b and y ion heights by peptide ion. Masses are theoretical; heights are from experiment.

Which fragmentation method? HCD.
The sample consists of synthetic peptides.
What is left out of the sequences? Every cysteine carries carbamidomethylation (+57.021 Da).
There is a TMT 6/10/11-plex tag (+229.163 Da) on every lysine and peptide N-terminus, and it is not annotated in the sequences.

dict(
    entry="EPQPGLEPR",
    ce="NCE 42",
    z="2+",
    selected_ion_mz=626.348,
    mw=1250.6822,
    data={
    272.172: (100, "y2"),
    359.213: (54, "b1"),
    893.484: (51, "y8"),
    584.324: (30, "b3"),
    175.119: (28, "y1"),
    668.373: (23, "y6"),
    738.398: (17, "b5"),
    851.482: (8, "b6"),
    980.525: (8, "b7"),
    456.266: (7, "b2"),
    571.320: (3, "y5"),
    401.214: (2, "y3"),
    796.431: (2, "y7"),
    514.298: (1, "y4")
}
)

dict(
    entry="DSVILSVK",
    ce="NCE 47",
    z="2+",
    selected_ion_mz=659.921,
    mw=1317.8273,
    data={
    432.229: (100, "b2"),
    531.298: (94, "b3"),
    345.197: (64, "b1"),
    644.382: (49, "b4"),
    376.276: (44, "y1"),
    562.376: (25, "y3"),
    757.466: (15, "b5"),
    475.344: (14, "y2"),
    675.460: (14, "y4"),
    844.498: (7, "b6"),
    788.544: (4, "y5"),
    974.645: (1, "y7")
}
)

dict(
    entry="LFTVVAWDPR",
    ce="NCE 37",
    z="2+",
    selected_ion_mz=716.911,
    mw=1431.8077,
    data={
    272.172: (100, "y2"),
    175.119: (14, "y1"),
    690.439: (14, "b4"),
    591.370: (13, "b3"),
    789.507: (12, "b5"),
    1161.651: (10, "b8"),
    343.254: (9, "b1"),
    860.544: (8, "b6"),
    490.323: (7, "b2"),
    1046.624: (1, "b7"),
    1090.568: (1, "y9")
}
)

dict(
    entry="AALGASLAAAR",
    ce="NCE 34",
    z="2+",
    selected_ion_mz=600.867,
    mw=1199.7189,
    data={
    900.526: (100, "y10"),
    175.119: (97, "y1"),
    716.405: (92, "y8"),
    301.207: (91, "b1"),
    372.244: (83, "b2"),
    700.419: (65, "b6"),
    829.489: (56, "y9"),
    485.328: (52, "b3"),
    955.577: (45, "b9"),
    884.540: (44, "b8"),
    1026.615: (37, "b10"),
    813.503: (36, "b7"),
    613.387: (30, "b5"),
    542.350: (26, "b4"),
    588.346: (19, "y6"),
    659.383: (17, "y7"),
    501.314: (10, "y5")
}
)

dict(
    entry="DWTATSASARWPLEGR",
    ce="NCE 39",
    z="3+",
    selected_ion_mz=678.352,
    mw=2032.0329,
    data={
    232.140: (100, "y2"),
    571.320: (45, "y5"),
    345.197: (42, "b1"),
    175.119: (30, "y1"),
    638.828: (22, "b10++"),
    757.399: (21, "y6"),
    703.361: (20, "b4"),
    844.929: (19, "y15++"),
    632.324: (18, "b3"),
    901.457: (13, "b14++"),
    531.276: (11, "b2"),
    804.409: (8, "b5"),
    836.936: (8, "b13++"),
    361.183: (7, "y3"),
    751.889: (6, "y14++"),
    929.968: (6, "b15++"),
    286.164: (5, "y5++"),
    474.267: (5, "y4"),
    701.365: (5, "y13++"),
    731.867: (5, "b11++"),
    891.441: (5, "b6"),
    615.323: (4, "y11++"),
    665.847: (4, "y12++"),
    962.478: (4, "b7"),
    492.772: (3, "y8++"),
    536.288: (3, "y9++"),
    379.203: (2, "y6++"),
    457.254: (2, "y7++"),
    571.807: (2, "y10++"),
    780.394: (2, "b12++"),
    1049.510: (2, "b8"),
    1120.547: (2, "b9")
}
)

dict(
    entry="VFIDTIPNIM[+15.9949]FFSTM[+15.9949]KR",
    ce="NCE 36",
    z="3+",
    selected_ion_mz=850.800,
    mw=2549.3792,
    data={
    918.550: (100, "b6"),
    805.466: (83, "b5"),
    704.418: (77, "b4"),
    329.239: (68, "b1"),
    476.307: (43, "b2"),
    589.391: (27, "b3"),
    175.119: (17, "y1"),
    1129.646: (16, "b8"),
    816.926: (9, "y11++"),
    340.210: (7, "y3++"),
    266.692: (6, "y2++"),
    1014.560: (5, "y6"),
    1161.629: (5, "y7"),
    1242.729: (5, "b9"),
    390.734: (4, "y4++"),
    581.318: (4, "y7++"),
    532.377: (3, "y2"),
    780.460: (3, "y4"),
    1015.603: (3, "b7"),
    507.784: (2, "y6++"),
    923.991: (2, "y13++"),
    1308.664: (2, "y8"),
    1632.844: (2, "y11"),
    434.250: (1, "y5++"),
    711.378: (1, "y9++"),
    981.505: (1, "y14++"),
    1389.765: (1, "b10")
}
)

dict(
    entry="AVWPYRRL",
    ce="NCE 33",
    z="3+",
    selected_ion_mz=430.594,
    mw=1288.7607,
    data={
    400.276: (100, "b2"),
    301.207: (31, "b1"),
    586.355: (24, "b3"),
    495.288: (7, "y7++"),
    352.714: (5, "y5++"),
    445.753: (5, "y6++"),
    288.203: (4, "y2"),
    501.790: (4, "b6++"),
    704.420: (4, "y5"),
    132.102: (2, "y1")
}
)

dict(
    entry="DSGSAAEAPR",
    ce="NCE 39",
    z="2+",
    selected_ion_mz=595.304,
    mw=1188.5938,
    data={
    847.399: (100, "b7"),
    343.209: (80, "y3"),
    845.411: (69, "y9"),
    718.357: (54, "b6"),
    647.320: (46, "b5"),
    918.437: (46, "b8"),
    345.197: (38, "b1"),
    175.119: (29, "y1"),
    272.172: (24, "y2"),
    576.283: (16, "b4"),
    758.379: (13, "y8"),
    432.229: (12, "b2"),
    1015.489: (8, "b9"),
    701.358: (7, "y7"),
    543.289: (6, "y5"),
    614.326: (6, "y6"),
    472.251: (4, "y4"),
    489.251: (4, "b3")
}
)

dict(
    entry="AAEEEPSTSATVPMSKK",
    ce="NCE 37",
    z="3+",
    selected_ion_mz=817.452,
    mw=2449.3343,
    data={
    759.372: (100, "b5"),
    1048.659: (75, "y5"),
    524.833: (70, "y5++"),
    630.330: (23, "b4"),
    501.287: (15, "b3"),
    301.207: (13, "b1"),
    376.276: (13, "y1"),
    372.244: (10, "b2"),
    574.367: (10, "y6++"),
    820.566: (9, "y3"),
    943.457: (9, "b7"),
    846.492: (7, "y12++"),
    410.786: (6, "y3++"),
    1044.505: (6, "b8"),
    703.926: (5, "y9++"),
    733.534: (5, "y2"),
    624.891: (4, "y7++"),
    1131.537: (4, "b9"),
    1202.574: (4, "b10"),
    1248.775: (3, "y7"),
    1303.621: (3, "b11"),
    1402.690: (3, "b12"),
    1406.844: (3, "y9"),
    367.270: (2, "y2++")
}
)

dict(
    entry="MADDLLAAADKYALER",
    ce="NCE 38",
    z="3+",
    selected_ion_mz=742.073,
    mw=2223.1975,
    data={
    504.806: (100, "y6++"),
    662.302: (85, "b4"),
    775.386: (66, "b5"),
    175.119: (58, "y1"),
    781.959: (43, "y12++"),
    1025.550: (37, "b15++"),
    547.275: (34, "b3"),
    888.470: (31, "b6"),
    839.472: (26, "y13++"),
    932.504: (24, "y15++"),
    361.211: (23, "b1"),
    1216.608: (21, "b10"),
    904.487: (20, "b13++"),
    959.507: (19, "b7"),
    787.437: (18, "b11++"),
    668.875: (16, "y10++"),
    1336.742: (16, "y10"),
    633.356: (14, "y9++"),
    725.417: (14, "y11++"),
    1265.705: (14, "y9"),
    868.968: (13, "b12++"),
    1008.604: (12, "y6"),
    961.029: (11, "b14++"),
    1194.668: (11, "y8"),
    432.248: (10, "b2"),
    1030.544: (10, "b8"),
    597.838: (9, "y8++"),
    651.346: (9, "y5"),
    896.986: (9, "y14++"),
    488.283: (8, "y4"),
    562.319: (7, "y7++"),
    1123.631: (7, "y7"),
    417.246: (6, "y3"),
    1449.826: (6, "y11"),
    304.162: (5, "y2"),
    1101.581: (5, "b9")
}
)